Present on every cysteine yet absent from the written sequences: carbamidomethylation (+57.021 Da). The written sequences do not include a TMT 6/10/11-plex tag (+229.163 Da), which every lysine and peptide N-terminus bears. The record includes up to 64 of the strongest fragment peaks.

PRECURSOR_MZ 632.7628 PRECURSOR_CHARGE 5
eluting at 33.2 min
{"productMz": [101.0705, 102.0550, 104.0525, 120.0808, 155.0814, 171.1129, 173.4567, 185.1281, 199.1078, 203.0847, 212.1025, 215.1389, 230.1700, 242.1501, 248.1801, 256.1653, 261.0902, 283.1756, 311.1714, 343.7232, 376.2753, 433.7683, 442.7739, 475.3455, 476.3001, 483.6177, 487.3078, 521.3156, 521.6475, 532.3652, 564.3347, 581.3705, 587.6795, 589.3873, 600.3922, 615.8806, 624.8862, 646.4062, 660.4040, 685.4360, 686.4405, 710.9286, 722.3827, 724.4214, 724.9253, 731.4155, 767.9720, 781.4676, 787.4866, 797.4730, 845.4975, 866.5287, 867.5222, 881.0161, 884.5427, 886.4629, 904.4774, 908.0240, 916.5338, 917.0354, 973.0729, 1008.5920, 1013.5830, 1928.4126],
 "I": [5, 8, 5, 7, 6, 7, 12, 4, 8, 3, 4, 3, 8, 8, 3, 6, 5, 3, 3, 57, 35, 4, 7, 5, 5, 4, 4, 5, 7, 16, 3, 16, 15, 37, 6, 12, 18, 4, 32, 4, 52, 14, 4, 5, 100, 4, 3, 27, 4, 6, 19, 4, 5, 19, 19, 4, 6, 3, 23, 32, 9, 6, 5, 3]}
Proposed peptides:
#1 GLQVRPAPLSAELQAALAMEPTPGGVK, 99%
Theoretical neutral mass: 3158.7891 Da
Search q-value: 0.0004
Source protein: Diphosphomevalonate decarboxylase (MVD, P53602)
Ions assigned:
101.0705,immonium Q
102.0550,immonium E
104.0525,immonium M
155.0814,internal-PG
171.1129,internal-PT-CO
185.1281,internal-AL
199.1078,internal-PT
203.0847,internal-AM
212.1025,internal-PGG
230.1700,intact tag
242.1501,internal-LQ
256.1653,internal-AAL
261.0902,internal-ME
311.1714,internal-PGGV
343.7232,y5^2+
376.2753,y1
433.7683,y7-H2O^2+
442.7739,y7^2+
475.3455,y2
476.3001,b7^2+
532.3652,y3
581.3705,b9^2+
589.3873,y4
615.8806,b10-H2O^2+
624.8862,b10^2+
660.4040,b11^2+
686.4405,y5
724.9253,b12^2+
781.4676,b13^2+
787.4866,y6
845.4975,b14^2+
866.5287,y7-H2O
867.5222,y7-NH3
881.0161,b15^2+
884.5427,y7
908.0240,b16-NH3^2+
916.5338,b16^2+
917.0354,b16^2+ M+1
973.0729,b17^2+
1008.5920,b18^2+
1013.5830,y8

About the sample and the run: The material is from Homo sapiens. Conditions of this sample: material: sperm from semen; clinical group: normal. Protease used: trypsin. The measurements used Orbitrap Fusion as the mass spectrometer and HCD for fragmentation.